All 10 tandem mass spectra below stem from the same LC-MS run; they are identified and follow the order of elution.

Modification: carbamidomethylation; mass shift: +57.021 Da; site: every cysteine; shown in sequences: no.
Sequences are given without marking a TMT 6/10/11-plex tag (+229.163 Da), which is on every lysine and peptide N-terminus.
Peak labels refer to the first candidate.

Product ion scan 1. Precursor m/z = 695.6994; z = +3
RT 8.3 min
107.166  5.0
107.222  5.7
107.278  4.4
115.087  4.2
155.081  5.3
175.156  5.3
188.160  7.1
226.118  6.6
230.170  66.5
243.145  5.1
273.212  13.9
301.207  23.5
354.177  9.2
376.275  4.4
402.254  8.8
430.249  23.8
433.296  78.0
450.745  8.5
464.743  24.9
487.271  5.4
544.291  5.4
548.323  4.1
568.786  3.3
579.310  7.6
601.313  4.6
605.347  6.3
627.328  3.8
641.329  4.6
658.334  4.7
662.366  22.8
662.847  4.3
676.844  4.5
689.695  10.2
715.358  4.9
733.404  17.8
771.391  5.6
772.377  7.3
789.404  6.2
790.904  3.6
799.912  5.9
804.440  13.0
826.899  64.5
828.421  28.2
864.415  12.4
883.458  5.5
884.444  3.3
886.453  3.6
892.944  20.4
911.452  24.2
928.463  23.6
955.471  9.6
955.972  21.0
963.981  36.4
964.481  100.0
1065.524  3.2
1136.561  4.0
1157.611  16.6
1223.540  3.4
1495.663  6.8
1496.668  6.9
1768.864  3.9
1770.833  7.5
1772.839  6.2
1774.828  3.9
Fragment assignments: 155.08 [internal-PG] | 226.12 [internal-PGA] | 230.17 [intact tag] | 273.21 [a1] | 301.21 [b1] | 354.18 [internal-PGAQ] | 376.28 [y1] | 402.25 [a2] | 430.25 [b2] | 433.30 [y2] | 464.74 [b9++] | 487.27 [b3] | 544.29 [b4] | 548.32 [y3] | 568.79 [b12-NH3++] | 579.31 [y11++] | 601.31 [b5] | 605.35 [y4] | 641.33 [b13++] | 658.33 [b6] | 662.37 [y5] | 676.84 [b14++] | 689.70 [parent-H2O+++] | 715.36 [b7] | 733.40 [y6] | 772.38 [b8] | 790.90 [y17-H2O++] | 799.91 [y17++] | 804.44 [y7] | 826.90 [b18++] | 828.42 [y18++] | 892.94 [y19++] | 911.45 [b9-NH3] | 1065.52 [b11-NH3] | 1136.56 [b12-NH3] | 1157.61 [y11]
Match: AEGGGGGGRPGAQAAGGDGK
Match confidence: 0.99
Chemical formula: C79[13C]8H143N27[15N]2O30
Matched intensity: 64%
Source protein: Heterogeneous nuclear ribonucleoprotein U (HNRNPU, A0A8V0XYP5)
Measured neutral mass: 2084.076 Da

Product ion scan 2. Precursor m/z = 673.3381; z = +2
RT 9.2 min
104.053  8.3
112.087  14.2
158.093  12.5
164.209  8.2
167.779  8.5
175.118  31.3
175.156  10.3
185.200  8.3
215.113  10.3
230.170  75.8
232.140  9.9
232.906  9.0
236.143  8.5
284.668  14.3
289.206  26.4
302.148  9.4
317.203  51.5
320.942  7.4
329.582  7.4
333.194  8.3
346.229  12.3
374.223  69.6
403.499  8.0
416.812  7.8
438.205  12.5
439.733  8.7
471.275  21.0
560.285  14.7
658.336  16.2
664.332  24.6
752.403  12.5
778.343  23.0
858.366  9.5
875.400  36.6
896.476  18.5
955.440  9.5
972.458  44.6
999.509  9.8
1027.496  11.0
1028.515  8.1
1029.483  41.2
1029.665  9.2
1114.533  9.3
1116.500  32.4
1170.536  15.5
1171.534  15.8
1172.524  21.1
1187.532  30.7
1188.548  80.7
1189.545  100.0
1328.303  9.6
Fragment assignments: 104.05 [M immonium] | 112.09 [R-NH3 immonium] | 158.09 [y1-NH3] | 175.12 [y1] | 215.11 [y2-NH3] | 230.17 [intact tag] | 232.14 [y2] | 289.21 [a1] | 302.15 [y3-NH3] | 317.20 [b1] | 346.23 [a2] | 374.22 [b2] | 438.21 [y9++] | 471.28 [b3] | 664.33 [parent-H2O++] | 752.40 [b6] | 778.34 [y8] | 858.37 [y9-NH3] | 875.40 [y9] | 896.48 [b8] | 955.44 [y10-NH3] | 972.46 [y10] | 999.51 [a9] | 1027.50 [b9] | 1029.48 [y11] | 1114.53 [b10]
Match: SGPPPSSGMSGR
Match confidence: 0.99
Chemical formula: C52[13C]4H93N16[15N]O19S
Matched intensity: 57%
Measured neutral mass: 1344.662 Da

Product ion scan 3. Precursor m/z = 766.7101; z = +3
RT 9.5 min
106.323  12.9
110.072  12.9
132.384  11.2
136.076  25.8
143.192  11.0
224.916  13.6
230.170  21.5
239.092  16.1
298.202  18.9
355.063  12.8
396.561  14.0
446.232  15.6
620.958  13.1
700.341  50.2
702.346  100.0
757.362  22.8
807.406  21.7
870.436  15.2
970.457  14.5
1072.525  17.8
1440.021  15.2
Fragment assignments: 110.07 [H immonium] | 136.08 [Y immonium] | 230.17 [intact tag] | 446.23 [y4] | 702.35 [b6-H2O] | 757.36 [y7] | 807.41 [b7] | 870.44 [y8] | 970.46 [b8] | 1072.53 [y10]
Match: GSTASSSYQQTTISHSPSSR
Match confidence: 0.90
Chemical formula: C91[13C]4H153N28[15N]O37
Matched intensity: 59%
Measured neutral mass: 2297.108 Da

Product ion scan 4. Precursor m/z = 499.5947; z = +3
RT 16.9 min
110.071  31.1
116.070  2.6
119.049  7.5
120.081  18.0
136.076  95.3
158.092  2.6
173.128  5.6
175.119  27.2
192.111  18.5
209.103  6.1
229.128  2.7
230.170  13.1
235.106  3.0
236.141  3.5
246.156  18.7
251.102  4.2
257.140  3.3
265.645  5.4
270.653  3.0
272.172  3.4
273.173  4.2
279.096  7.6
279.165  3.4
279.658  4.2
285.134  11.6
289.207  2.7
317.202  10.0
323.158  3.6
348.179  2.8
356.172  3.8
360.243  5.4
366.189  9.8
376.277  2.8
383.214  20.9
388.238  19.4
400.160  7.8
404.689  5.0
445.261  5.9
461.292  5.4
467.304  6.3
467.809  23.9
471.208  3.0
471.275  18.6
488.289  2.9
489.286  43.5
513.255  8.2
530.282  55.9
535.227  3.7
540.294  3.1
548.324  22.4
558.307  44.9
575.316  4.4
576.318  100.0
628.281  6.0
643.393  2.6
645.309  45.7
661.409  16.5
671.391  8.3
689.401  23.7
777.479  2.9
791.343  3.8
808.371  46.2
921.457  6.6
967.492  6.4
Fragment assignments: 110.07 [H immonium] | 120.08 [F immonium] | 136.08 [Y immonium] | 158.09 [y1-NH3] | 175.12 [y1] | 192.11 [y3++] | 209.10 [internal-HA] | 229.13 [y2-NH3] | 230.17 [intact tag] | 246.16 [y2] | 251.10 [internal-YD-CO] | 257.14 [internal-FH-CO] | 265.65 [y4++] | 279.10 [internal-YD] | 285.13 [internal-FH] | 289.21 [a1] | 317.20 [b1] | 323.16 [y5++] | 356.17 [internal-FHA] | 360.24 [a2] | 366.19 [y3-NH3] | 383.21 [y3] | 388.24 [b2] | 400.16 [internal-DFH] | 404.69 [y6++] | 461.29 [a3] | 471.28 [b3-H2O] | 489.29 [b3] | 513.26 [y4-NH3] | 530.28 [y4] | 548.32 [a4] | 558.31 [b4-H2O] | 576.32 [b4] | 628.28 [y5-NH3] | 645.31 [y5] | 661.41 [a5] | 671.39 [b5-H2O] | 689.40 [b5] | 791.34 [y6-NH3] | 808.37 [y6] | 921.46 [y7] | 967.49 [b7]
Match: SATSIYDFHAR
Match confidence: 0.99
Chemical formula: C64[13C]4H102N17[15N]O20
Matched intensity: 89%
Source protein: Glutathione peroxidase (GPX4, A0A8V1AGW9)
Measured neutral mass: 1495.762 Da

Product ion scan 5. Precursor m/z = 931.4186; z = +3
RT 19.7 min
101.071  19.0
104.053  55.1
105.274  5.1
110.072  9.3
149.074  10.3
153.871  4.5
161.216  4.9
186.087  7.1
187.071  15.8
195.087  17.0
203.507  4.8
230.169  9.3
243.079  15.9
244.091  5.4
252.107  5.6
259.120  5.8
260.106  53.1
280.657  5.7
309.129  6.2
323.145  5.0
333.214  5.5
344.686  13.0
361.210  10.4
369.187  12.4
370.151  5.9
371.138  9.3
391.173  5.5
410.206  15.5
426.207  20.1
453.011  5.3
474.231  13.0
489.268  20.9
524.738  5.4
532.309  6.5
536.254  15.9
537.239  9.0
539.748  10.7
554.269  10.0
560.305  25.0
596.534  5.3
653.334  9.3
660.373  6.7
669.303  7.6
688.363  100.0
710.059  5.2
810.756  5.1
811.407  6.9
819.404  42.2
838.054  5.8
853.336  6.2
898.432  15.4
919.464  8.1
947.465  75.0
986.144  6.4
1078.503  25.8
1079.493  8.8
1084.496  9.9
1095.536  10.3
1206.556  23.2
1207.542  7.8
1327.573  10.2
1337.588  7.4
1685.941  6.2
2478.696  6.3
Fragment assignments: 101.07 [Q immonium] | 104.05 [M immonium] | 110.07 [H immonium] | 186.09 [internal-QG] | 187.07 [internal-GE] | 195.09 [internal-GH] | 230.17 [intact tag] | 244.09 [internal-GGE] | 252.11 [internal-HN] | 260.11 [internal-QM] | 309.13 [internal-GHN] | 323.15 [internal-QGH] | 333.21 [a1] | 361.21 [b1] | 369.19 [y3] | 426.21 [y4] | 489.27 [b2] | 532.31 [a3] | 537.24 [y5-NH3] | 554.27 [y5] | 560.31 [b3] | 653.33 [y6] | 660.37 [a4] | 688.36 [b4] | 811.41 [y8] | 819.40 [b5] | 898.43 [y9] | 919.46 [a6] | 947.47 [b6] | 1078.50 [b7] | 1084.50 [y11] | 1206.56 [b8] | 1327.57 [y14] | 1337.59 [b9]
Match: MQAQMQMQMQGGEGESSAVQGHNV
Match confidence: 0.99
Chemical formula: C108[13C]4H183N34[15N]O40S4
Matched intensity: 74%
Source protein: Septin-7 (SEPTIN2, A0A8V0ZUU5)
Measured neutral mass: 2791.234 Da

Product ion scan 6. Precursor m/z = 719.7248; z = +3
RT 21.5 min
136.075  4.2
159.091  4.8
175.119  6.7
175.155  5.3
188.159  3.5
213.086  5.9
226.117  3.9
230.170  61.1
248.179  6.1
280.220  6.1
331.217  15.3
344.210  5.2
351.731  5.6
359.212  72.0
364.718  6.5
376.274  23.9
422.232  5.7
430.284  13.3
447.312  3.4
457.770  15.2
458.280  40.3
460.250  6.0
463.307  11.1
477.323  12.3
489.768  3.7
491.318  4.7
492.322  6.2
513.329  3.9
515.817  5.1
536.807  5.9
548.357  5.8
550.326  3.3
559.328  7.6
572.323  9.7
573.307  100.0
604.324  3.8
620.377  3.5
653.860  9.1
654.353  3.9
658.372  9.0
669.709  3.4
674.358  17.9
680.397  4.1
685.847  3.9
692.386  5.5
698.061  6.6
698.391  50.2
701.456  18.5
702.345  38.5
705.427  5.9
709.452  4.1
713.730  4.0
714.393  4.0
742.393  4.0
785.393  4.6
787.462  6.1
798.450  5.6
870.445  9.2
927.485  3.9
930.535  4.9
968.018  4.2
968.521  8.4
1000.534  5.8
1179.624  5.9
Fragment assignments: 136.08 [Y immonium] | 175.12 [y1] | 230.17 [intact tag] | 460.25 [y4] | 489.77 [b4++] | 604.32 [b7++] | 685.85 [b8++] | 698.39 [parent-CH4SO+++] | 713.73 [parent-H2O+++] | 742.39 [b9++] | 787.46 [y7] | 1179.62 [y11]
Match: KM[Oxidation]EDASAYLTLPSTR
Match confidence: 0.90
Chemical formula: C88[13C]8H159N21[15N]2O30S
Matched intensity: 21%
Source protein: Dedicator of cytokinesis 2 (DOCK2, A0A8V0Y6F6)
Measured neutral mass: 2156.153 Da

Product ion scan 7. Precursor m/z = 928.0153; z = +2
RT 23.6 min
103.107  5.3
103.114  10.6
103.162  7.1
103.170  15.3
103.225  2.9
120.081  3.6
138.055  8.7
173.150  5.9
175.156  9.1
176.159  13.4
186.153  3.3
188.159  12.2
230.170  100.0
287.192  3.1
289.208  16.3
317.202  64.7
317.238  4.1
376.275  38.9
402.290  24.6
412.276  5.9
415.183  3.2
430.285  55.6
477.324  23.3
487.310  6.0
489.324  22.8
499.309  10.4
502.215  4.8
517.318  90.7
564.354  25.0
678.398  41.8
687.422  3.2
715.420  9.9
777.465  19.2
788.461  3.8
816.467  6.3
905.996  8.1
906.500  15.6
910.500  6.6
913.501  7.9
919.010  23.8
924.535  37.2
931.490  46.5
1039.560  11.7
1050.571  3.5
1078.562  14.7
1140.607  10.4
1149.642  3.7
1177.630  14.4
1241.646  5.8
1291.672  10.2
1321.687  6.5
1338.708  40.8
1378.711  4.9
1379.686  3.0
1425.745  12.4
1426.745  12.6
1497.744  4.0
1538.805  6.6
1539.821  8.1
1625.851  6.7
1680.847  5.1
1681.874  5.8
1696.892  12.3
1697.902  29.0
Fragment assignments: 120.08 [F immonium] | 230.17 [intact tag] | 289.21 [a1] | 317.20 [b1] | 376.28 [y1] | 402.29 [a2] | 412.28 [b2-H2O] | 415.18 [internal-PTTD] | 430.29 [b2] | 477.32 [y2] | 489.32 [a3] | 499.31 [b3-H2O] | 517.32 [b3] | 564.35 [y3] | 678.40 [y4] | 687.42 [a5] | 715.42 [b5] | 777.47 [y5] | 816.47 [b6] | 919.01 [parent-H2O++] | 924.54 [y6] | 931.49 [b7] | 1039.56 [y7] | 1050.57 [a8] | 1078.56 [b8] | 1140.61 [y8] | 1177.63 [b9] | 1241.65 [y9] | 1291.67 [b10] | 1321.69 [y10-NH3] | 1338.71 [y10] | 1378.71 [b11] | 1425.75 [y11] | 1426.75 [y11 M+1]
Match: SLSPTTDFVNSTK
Match confidence: 0.99
Chemical formula: C76[13C]8H137N17[15N]2O27
Matched intensity: 78%
Source protein: Serpin family B member 5 (SERPINB5, A0A8V0YCF4)
Measured neutral mass: 1854.016 Da

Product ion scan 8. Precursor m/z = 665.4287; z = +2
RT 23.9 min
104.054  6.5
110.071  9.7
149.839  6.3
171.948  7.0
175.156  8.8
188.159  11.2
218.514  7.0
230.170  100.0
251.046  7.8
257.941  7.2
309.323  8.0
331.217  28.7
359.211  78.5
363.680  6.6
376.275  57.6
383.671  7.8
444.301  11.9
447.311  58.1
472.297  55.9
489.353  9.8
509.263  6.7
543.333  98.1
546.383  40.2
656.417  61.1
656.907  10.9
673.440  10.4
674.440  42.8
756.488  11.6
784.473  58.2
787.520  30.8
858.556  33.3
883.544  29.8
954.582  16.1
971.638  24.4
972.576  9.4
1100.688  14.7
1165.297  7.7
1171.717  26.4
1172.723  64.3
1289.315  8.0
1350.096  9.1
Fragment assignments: 230.17 [intact tag] | 331.22 [a1] | 359.21 [b1] | 376.28 [y1] | 444.30 [a2] | 447.31 [y2] | 472.30 [b2] | 543.33 [b3] | 546.38 [y3] | 656.42 [b4] | 656.91 [parent-NH3++] | 674.44 [y4] | 784.47 [b5] | 787.52 [y5] | 858.56 [y6] | 883.54 [b6] | 954.58 [b7] | 971.64 [y7]
Match: ELAIQVAK
Match confidence: 0.99
Chemical formula: C55[13C]8H110N12[15N]2O16
Matched intensity: 75%
Source protein: Nucleolar RNA helicase 2 (LOC423693, A0A8V0ZTR5)
Measured neutral mass: 1328.843 Da

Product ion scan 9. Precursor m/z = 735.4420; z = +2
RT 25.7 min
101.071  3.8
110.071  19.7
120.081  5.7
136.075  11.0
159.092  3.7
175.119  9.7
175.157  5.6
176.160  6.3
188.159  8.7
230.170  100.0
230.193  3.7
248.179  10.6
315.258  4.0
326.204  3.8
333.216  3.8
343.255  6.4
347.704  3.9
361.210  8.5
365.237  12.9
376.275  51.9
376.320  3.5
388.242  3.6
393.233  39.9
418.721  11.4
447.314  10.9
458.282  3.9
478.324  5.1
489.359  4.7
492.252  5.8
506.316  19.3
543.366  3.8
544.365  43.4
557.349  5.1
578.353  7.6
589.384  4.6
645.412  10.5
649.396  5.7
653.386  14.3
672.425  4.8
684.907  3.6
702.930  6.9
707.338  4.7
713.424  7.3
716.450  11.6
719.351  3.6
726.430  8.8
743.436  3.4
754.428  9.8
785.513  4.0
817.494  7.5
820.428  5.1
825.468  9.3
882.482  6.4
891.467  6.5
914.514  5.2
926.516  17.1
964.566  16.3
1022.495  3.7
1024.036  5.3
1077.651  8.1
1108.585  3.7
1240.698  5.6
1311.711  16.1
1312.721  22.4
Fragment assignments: 120.08 [F immonium] | 136.08 [Y immonium] | 230.17 [intact tag] | 365.24 [a1] | 376.28 [y1] | 393.23 [b1] | 447.31 [y2] | 478.32 [a2] | 506.32 [b2] | 544.37 [y3] | 645.41 [y4] | 653.39 [b3] | 716.45 [y5] | 726.43 [parent-H2O++] | 754.43 [b4] | 817.49 [y6] | 825.47 [b5] | 926.52 [b6] | 964.57 [y7] | 1077.65 [y8]
Match: YIFTATPAK
Match confidence: 0.99
Chemical formula: C65[13C]8H114N12[15N]2O17
Matched intensity: 60%
Source protein: Protease associated domain containing 1 (PRADC1, A0A8V0ZCA3)
Measured neutral mass: 1468.869 Da

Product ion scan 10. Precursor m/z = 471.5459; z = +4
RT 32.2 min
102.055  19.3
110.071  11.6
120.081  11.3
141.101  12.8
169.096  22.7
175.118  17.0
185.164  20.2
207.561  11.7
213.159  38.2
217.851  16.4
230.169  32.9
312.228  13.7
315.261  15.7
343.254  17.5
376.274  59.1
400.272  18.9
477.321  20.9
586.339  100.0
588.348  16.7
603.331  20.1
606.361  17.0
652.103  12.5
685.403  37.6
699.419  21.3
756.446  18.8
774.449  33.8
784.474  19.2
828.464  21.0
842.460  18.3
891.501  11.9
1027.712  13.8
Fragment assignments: 102.06 [E immonium] | 141.10 [internal-PA-CO] | 169.10 [internal-PA] | 185.16 [internal-VL-CO] | 213.16 [internal-VL] | 230.17 [intact tag] | 312.23 [internal-VVL] | 315.26 [a1] | 343.25 [b1] | 376.27 [y1] | 477.32 [y2] | 586.34 [b3] | 588.35 [y3-H2O] | 606.36 [y3] | 685.40 [b4] | 756.45 [y5-H2O] | 774.45 [y5] | 784.47 [b5]
Match: IENVVLVIPAETK
Match confidence: 0.99
Chemical formula: C81[13C]8H153N17[15N]2O24
Matched intensity: 71%
Source protein: Xaa-Pro aminopeptidase 1 (XPNPEP1, A0A8V0ZD89)
Measured neutral mass: 1882.154 Da

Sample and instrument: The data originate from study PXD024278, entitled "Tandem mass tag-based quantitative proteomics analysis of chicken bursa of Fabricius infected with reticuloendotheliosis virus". organism=Gallus gallus. Experimental condition: strain: specific-pathogen-free chicken; material: bursa of Fabricius; fraction: 5. The enzyme used for digestion was trypsin. Instrument = Q Exactive Plus; fragmentation = HCD.